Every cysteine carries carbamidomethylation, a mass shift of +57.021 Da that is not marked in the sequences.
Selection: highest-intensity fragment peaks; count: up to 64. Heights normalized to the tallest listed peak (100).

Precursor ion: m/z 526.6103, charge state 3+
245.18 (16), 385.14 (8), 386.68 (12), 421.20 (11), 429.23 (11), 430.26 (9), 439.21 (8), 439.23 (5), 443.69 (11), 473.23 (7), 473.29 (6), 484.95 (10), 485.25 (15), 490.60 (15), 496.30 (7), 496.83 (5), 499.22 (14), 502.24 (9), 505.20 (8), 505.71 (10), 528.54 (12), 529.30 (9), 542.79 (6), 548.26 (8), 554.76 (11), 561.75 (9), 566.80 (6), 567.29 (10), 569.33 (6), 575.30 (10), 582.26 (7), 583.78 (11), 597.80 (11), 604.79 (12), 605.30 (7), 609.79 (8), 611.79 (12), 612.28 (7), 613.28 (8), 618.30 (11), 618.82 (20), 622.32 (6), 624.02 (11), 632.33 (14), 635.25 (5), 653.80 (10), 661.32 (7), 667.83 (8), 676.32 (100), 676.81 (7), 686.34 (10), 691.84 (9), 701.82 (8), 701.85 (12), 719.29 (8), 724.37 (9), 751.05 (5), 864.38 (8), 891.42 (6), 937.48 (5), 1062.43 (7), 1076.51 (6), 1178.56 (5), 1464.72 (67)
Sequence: not identified
Precursor neutral mass: 1576.809 Da

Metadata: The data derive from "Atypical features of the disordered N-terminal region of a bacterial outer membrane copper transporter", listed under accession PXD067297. Sample: Caulobacter vibrioides NA1000. Experimental condition: strain: NA1000; medium: PYE. Digestion was done with trypsin. For these measurements the instrument was timsTOF Pro.